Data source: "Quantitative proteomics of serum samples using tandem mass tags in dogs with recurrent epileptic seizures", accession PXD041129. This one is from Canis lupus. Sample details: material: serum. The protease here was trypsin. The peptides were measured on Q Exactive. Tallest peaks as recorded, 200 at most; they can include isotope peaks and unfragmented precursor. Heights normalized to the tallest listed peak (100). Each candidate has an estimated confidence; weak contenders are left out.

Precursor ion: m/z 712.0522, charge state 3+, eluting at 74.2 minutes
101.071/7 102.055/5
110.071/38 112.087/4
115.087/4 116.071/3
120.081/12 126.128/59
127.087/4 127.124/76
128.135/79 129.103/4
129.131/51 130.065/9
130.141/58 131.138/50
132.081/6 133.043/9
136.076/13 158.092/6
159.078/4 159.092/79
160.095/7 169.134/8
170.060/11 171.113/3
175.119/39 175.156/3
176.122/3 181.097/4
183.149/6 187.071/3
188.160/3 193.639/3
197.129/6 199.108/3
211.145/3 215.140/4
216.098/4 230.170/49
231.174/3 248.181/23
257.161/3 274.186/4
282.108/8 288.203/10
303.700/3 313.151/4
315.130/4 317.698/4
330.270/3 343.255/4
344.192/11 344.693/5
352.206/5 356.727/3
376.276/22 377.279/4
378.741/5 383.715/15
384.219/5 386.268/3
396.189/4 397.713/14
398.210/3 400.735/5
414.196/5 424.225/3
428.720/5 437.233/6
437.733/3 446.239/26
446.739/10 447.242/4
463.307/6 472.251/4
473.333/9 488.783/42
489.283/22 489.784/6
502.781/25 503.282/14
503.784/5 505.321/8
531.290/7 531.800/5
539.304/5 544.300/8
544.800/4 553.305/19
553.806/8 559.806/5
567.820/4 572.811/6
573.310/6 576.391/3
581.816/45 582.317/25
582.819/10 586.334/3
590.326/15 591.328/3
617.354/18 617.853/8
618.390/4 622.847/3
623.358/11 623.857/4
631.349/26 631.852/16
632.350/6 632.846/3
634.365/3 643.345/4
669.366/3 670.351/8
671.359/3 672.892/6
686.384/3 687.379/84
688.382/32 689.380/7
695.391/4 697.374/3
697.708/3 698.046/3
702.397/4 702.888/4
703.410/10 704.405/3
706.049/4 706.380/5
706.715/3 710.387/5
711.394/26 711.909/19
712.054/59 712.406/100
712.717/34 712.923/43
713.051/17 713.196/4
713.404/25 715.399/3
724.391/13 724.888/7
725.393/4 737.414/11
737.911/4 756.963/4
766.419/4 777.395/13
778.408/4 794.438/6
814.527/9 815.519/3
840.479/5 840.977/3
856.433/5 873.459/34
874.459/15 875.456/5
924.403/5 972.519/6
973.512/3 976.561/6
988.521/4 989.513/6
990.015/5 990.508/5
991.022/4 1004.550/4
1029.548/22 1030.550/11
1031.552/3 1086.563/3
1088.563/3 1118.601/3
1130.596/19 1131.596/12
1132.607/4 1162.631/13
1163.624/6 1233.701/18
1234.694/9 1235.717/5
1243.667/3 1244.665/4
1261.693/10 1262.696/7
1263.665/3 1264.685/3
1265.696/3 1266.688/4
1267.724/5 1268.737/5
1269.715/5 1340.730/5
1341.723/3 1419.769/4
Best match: [+229.1629]-RFTC[+57.0215]PLTGVWPTNTVR
Match confidence: high
Mods: a TMT 6/10/11-plex tag on the N-terminus and carbamidomethylation on C4
Formula: C93[13C]4H153N26[15N]O25S
Calculated monoisotopic mass: 2133.1356 Da
Error: -0.4 ppm
Matched intensity: 62%
Source protein: Beta-2-glycoprotein 1 (APOH, P33703)
Protein positions: 63-78
Protein's organism: Canis lupus
Residues whose order the peaks leave open: F2-T3, T12-T14
Ion assignments: 687.379 = y6, 128.135 = reporter, 159.092 = imm(W), 127.124 = reporter, 126.128 = reporter, 712.054 = precursor³⁺, 130.141 = reporter, 129.131 = reporter, 131.138 = reporter, 230.170 = whole tag, 581.816 = b8²⁺, 175.119 = y1, 873.459 = y7, 688.382 = y6 M+1, 446.239 = b5²⁺, 631.349 = b9²⁺, 502.781 = b6²⁺, 582.317 = b8²⁺ M+1, 1029.548 = y9, 1130.596 = y10, 553.305 = b7²⁺, 1233.701 = a9, 631.852 = b9²⁺ M+1, 874.459 = y7 M+1, 590.326 = y5, 397.713 = b4²⁺, 503.282 = b6²⁺ M+1, 724.391 = b10²⁺, 777.395 = b4-NH3, 1162.631 = b8, 120.081 = imm(F), 1131.596 = y10 M+1, 1030.550 = y9 M+1, 344.192 = y6²⁺, 1261.693 = b9, 446.739 = b5²⁺ M+1, 582.819 = b8²⁺ M+2, 133.043 = imm(C(cam)), 1234.694 = a9 M+1, 544.300 = b7-H2O²⁺, 670.351 = y6-NH3, 553.806 = b7²⁺ M+1, 724.888 = b10²⁺ M+1, 160.095 = imm(W) M+1, 689.380 = y6 M+2, 1262.696 = b9 M+1, 572.811 = b8-H2O²⁺, 437.233 = y7²⁺, 632.350 = b9²⁺ M+2, 573.310 = b8-H2O²⁺ M+1, 197.129 = int. LT-H2O, 183.149 = int. PL-CO, 158.092 = y1-NH3, 972.519 = y8, 976.561 = a6, 503.784 = b6²⁺ M+2, 706.380 = precursor-H2O³⁺ M+1, 344.693 = y6²⁺ M+1, 414.196 = int. PTNT, 856.433 = y7-NH3, 1340.730 = y12, 428.720 = y7-NH3²⁺, 875.456 = y7 M+2, 1132.607 = y10 M+2, 1004.550 = b6, 274.186 = y2, 706.049 = precursor-H2O³⁺, 317.698 = b3²⁺, 215.140 = int. LT, 1244.665 = b9-NH3, 112.087 = imm(R-NH3), 159.078 = int. TG, 544.800 = b7-H2O²⁺ M+1, 216.098 = int. TN, 725.393 = b10²⁺ M+2, 447.242 = b5²⁺ M+2, 181.097 = int. PT-H2O, 313.151 = int. PTN, 472.251 = y4-NH3, 193.639 = b1²⁺, 199.108 = int. PT, 176.122 = y1 M+1, 591.328 = y5 M+1, 437.733 = y7²⁺ M+1, 1031.552 = y9 M+2, 669.366 = y6-H2O, 706.715 = precursor-H2O³⁺ M+2, 632.846 = b9²⁺ M+3, 1341.723 = y12 M+1, 671.359 = y6-NH3 M+1, 211.145 = int. PL, 257.161 = y2-NH3, 231.174 = whole tag M+1, 386.268 = b1, 171.113 = int. PT-CO